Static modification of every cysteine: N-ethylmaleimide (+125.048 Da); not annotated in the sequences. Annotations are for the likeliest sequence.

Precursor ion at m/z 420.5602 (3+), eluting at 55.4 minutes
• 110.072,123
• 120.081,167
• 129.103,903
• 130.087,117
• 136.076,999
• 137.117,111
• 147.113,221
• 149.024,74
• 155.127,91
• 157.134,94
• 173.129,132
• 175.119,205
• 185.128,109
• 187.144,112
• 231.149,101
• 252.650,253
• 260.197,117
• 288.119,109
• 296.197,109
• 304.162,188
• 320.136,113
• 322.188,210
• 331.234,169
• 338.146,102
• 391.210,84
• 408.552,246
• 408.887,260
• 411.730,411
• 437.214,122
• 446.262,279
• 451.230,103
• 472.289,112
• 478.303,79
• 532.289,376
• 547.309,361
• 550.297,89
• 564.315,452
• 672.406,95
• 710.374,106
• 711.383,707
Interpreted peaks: 110.072 [Imm-H]; 129.103 [y1-H2O]; 130.087 [y1-NH3]; 136.076 [Imm-Y]; 147.113 [y1]; 260.197 [y2]; 288.119 [int TDA]; 320.136 [b3-H2O]; 331.234 [y3]; 338.146 [b3]; 437.214 [b4]; 446.262 [y4]; 532.289 [b5-H2O]; 547.309 [y5]; 550.297 [b5]; 710.374 [y6]
Possible sequences:
1. EAHVIYTDALK | very strong, 99%
Modifications: none
Calculated monoisotopic mass: 1258.6558 Da
Bonds covered: 8 of 10
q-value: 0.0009
From protein: RE69804p (Tpr2, Q8IGL2)
Taxon: Drosophila melanogaster
Order taken from the database: E1-H3

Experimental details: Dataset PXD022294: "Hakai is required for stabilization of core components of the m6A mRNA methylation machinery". Material from Drosophila melanogaster was analysed. Conditions of this sample: strain: S2R+; material: cells; silac mix: Hakai knockdown (heavy) vs lacZ control knockdown (light), forward. The protein sample was treated with trypsin for digestion. Fragmentation: HCD; instrument: Q Exactive Plus.